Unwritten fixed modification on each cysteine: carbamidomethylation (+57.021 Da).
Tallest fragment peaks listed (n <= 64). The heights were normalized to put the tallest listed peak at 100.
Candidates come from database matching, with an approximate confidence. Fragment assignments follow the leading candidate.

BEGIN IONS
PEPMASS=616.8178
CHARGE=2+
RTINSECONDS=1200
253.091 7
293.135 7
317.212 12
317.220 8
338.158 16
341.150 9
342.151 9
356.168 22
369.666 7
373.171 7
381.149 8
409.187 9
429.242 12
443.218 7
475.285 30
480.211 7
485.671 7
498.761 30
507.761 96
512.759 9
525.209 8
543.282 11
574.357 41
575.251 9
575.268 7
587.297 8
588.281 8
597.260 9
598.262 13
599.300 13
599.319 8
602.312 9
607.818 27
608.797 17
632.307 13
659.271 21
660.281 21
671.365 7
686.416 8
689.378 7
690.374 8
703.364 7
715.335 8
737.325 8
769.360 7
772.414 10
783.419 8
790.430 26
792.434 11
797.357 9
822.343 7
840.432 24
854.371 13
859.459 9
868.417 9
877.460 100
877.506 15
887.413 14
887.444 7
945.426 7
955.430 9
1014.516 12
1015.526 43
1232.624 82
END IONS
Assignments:
| m/z | ion |
|---|---|
| 317.220 | y3 |
| 475.285 | y5 |
| 574.357 | y6 |
| 689.378 | y7 |
| 790.430 | y8 |
| 877.460 | y9 |
| 1014.516 | y10 |
| 507.761 | y10++ |
| 543.282 | y11++ |
| 356.168 | b3 |
| 659.271 | b6 |
| 671.365 | y7-H2O |
| 772.414 | y8-H2O |
| 859.459 | y9-H2O |
| 498.761 | y10-H2O++ |
| 338.158 | b3-H2O |
| 797.357 | b8-H2O |
| 955.430 | b10-H2O |
| 607.818 | p-H2O++ |
| 1232.624 | p |
| 373.171 | int(TDVG) |
Best candidate: FAHSTDVGTGLK
Match probability: 99%
Alternatives: none
Modified residues: none; Molecular formula: C54H85N15O18; Explained intensity: 56%; Bond coverage: 8 of 11; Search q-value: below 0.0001; Neutral mass: 1231.621 Da; Order not fixed by the main ion series: G8-T9, G10-K12

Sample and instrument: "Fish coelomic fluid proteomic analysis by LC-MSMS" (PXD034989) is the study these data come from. Protein digestion was performed with trypsin. The spectra were recorded on timsTOF Pro.